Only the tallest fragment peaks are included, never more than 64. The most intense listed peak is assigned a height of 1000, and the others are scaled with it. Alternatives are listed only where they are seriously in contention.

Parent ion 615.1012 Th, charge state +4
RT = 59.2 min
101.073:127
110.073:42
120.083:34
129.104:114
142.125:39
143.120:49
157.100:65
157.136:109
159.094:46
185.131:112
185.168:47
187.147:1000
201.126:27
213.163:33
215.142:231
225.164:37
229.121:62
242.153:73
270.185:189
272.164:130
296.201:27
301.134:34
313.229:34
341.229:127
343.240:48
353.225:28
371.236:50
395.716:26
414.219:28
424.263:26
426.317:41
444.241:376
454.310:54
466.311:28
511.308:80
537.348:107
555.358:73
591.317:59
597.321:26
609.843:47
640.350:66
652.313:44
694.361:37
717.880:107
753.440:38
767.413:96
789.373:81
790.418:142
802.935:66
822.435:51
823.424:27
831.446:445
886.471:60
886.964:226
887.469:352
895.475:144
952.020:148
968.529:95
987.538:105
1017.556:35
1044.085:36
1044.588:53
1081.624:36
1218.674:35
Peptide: TIGVLALQGAVSEHLSQIEGLGHK 99%
Formula: C108H181N31O34 | Theoretical neutral mass: 2456.3387 Da | Precursor error: +15.0 ppm | Matched intensity: 77% | Bond coverage: 16 of 23 | From protein: glutaminase (pdxT, A0A1D2L149) | Protein positions: 3-26 | Taxon: Brochothrix thermosphacta | Residues whose order the peaks leave open: T1-I2, S12-E13, S16-Q17, G20-K24
Fragment annotation:
101.073:127 [imm(Q)]
110.073:42 [imm(H)]
120.083:34 [unknown]
129.104:114 [y1-H2O]
142.125:39 [unknown]
143.120:49 [unknown]
157.100:65 [int. GV]
157.136:109 [int. LA-CO]
159.094:46 [unknown]
185.131:112 [int. LA]
185.168:47 [int. VL-CO]
187.147:1000 [a2]
201.126:27 [int. LS]
213.163:33 [int. VL]
215.142:231 [b2]
225.164:37 [unknown]
229.121:62 [unknown]
242.153:73 [int. LQ]
270.185:189 [int. IGV]
272.164:130 [b3]
296.201:27 [unknown]
301.134:34 [unknown]
313.229:34 [unknown]
341.229:127 [unknown]
343.240:48 [a4]
353.225:28 [b4-H2O]
371.236:50 [b4]
395.716:26 [unknown]
414.219:28 [unknown]
424.263:26 [unknown]
426.317:41 [unknown]
444.241:376 [unknown]
454.310:54 [unknown]
466.311:28 [b5-H2O]
511.308:80 [y5]
537.348:107 [b6-H2O]
555.358:73 [b6]
591.317:59 [unknown]
597.321:26 [y17+++]
609.843:47 [y11++]
640.350:66 [y6]
652.313:44 [unknown]
694.361:37 [unknown]
717.880:107 [y13++]
753.440:38 [y7]
767.413:96 [y14++]
789.373:81 [unknown]
790.418:142 [unknown]
802.935:66 [y15++]
822.435:51 [y16-H2O++]
823.424:27 [unknown]
831.446:445 [y16++]
886.471:60 [y17-H2O++]
886.964:226 [y17-NH3++]
887.469:352 [y17-NH3++ 13C]
895.475:144 [y17++]
952.020:148 [y18++]
968.529:95 [y9]
987.538:105 [y19++]
1017.556:35 [unknown]
1044.085:36 [y20++]
1044.588:53 [y20++ 13C]
1081.624:36 [y10]
1218.674:35 [y11]

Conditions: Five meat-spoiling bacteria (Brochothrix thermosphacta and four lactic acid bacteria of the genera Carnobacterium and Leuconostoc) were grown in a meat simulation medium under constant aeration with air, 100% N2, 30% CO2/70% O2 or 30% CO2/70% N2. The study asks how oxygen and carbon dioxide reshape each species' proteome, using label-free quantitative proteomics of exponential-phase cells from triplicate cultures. Recorded for this sample: material: bacterial cells; medium: meat simulation medium; time: exponential growth phase. Digestion: trypsin. Data were collected with HCD fragmentation on Q Exactive HF-X.